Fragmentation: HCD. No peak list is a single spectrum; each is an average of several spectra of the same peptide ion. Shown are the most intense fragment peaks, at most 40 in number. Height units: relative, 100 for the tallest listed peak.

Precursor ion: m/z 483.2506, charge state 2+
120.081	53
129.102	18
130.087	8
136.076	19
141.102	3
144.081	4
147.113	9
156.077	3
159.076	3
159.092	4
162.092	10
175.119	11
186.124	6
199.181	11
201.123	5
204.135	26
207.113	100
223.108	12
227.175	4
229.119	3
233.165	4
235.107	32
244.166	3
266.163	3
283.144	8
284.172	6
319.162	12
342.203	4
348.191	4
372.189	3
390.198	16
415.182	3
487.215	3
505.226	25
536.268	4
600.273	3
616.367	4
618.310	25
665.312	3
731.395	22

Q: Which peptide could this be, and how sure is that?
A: SFLIDADGK - secure, 99%

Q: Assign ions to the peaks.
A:
120.081 Imm-F
129.102 y1-H2O
130.087 y1-NH3
147.113 y1
186.124 y2-H2O
199.181 LI-CO internal
201.123 ID-CO internal
204.135 y2
207.113 a2
227.175 LI internal
229.119 ID internal
235.107 b2
319.162 y3
342.203 LID internal
348.191 b3
372.189 y4-H2O
390.198 y4
415.182 IDAD internal
487.215 y5-H2O
505.226 y5
618.310 y6
731.395 y7

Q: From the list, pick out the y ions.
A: y1, y2, y3, y4, y5, y6 and y7.